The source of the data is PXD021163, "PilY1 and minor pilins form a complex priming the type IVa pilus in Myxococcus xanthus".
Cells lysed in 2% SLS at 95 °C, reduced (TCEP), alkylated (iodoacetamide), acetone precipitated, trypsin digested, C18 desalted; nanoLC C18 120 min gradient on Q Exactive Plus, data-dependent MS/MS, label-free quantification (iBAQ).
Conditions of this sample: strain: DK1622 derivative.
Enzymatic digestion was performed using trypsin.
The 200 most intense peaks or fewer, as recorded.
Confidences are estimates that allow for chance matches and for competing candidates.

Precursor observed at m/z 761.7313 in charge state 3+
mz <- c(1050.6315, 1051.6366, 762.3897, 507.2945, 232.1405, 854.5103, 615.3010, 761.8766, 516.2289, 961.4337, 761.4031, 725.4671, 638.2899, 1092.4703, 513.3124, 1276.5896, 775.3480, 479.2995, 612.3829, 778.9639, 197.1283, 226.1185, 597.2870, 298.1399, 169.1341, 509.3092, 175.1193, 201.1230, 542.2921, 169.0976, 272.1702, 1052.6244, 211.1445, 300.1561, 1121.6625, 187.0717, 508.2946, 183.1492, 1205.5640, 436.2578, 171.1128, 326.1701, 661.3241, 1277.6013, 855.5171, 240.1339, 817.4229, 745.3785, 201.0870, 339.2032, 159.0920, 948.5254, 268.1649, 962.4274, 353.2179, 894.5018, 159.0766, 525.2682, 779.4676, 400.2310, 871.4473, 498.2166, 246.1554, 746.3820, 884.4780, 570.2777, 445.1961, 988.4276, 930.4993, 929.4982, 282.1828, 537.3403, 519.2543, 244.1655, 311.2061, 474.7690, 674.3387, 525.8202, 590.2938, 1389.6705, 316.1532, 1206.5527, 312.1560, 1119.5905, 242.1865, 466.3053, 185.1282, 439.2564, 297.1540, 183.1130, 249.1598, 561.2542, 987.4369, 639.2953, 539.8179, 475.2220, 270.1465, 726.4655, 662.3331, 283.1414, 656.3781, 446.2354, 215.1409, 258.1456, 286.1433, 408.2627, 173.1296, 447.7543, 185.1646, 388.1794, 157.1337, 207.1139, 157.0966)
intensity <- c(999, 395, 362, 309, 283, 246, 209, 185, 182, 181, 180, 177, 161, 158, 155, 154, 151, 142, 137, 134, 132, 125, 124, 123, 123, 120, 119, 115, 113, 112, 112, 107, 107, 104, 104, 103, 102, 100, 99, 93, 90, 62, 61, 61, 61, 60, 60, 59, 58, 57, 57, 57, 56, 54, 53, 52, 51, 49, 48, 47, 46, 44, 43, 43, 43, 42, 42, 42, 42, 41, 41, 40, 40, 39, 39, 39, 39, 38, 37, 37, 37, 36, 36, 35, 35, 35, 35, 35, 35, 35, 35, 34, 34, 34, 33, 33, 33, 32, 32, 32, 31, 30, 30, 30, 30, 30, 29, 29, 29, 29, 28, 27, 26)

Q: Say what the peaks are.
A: y(1) (175.1193), y(2) (232.1405), y(5) (475.2220), y(6) (638.2899), y(7) (775.3480), y(7)(2+) (388.1794), y(8) (961.4337), y(9) (1092.4703), y(10) (1205.5640), y(11) (1276.5896), y(12) (1389.6705), y(16)(2+) (871.4473), b(2) (187.0717), b(3) (300.1561), b(5) (542.2921), b(9) (894.5018), b(9)(2+) (447.7543), b(11)(2+) (539.8179), b(5)-NH3 (525.2682), a(2) (159.0766), int. PAA (240.1339), int. NPA (283.1414), int. PAAL (353.2179), int. PAALL (466.3053), int. PAALLA (537.3403), immonium W (159.0920), y(6) isotope (639.2953), y(11) isotope (1277.6013)

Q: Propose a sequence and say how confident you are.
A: DALKNPAALLALMWHYAGDGR
Confidence in the match: confident, 99%

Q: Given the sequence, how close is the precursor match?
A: We calculate m/z 761.7283, so the error is +4.0 ppm.

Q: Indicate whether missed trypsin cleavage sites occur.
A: The sequence shows 1: after K4.

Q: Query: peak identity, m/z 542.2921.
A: The identity of the m/z 542.2921 peak is b(5): the first 5 residues (DALKN), charge 1+.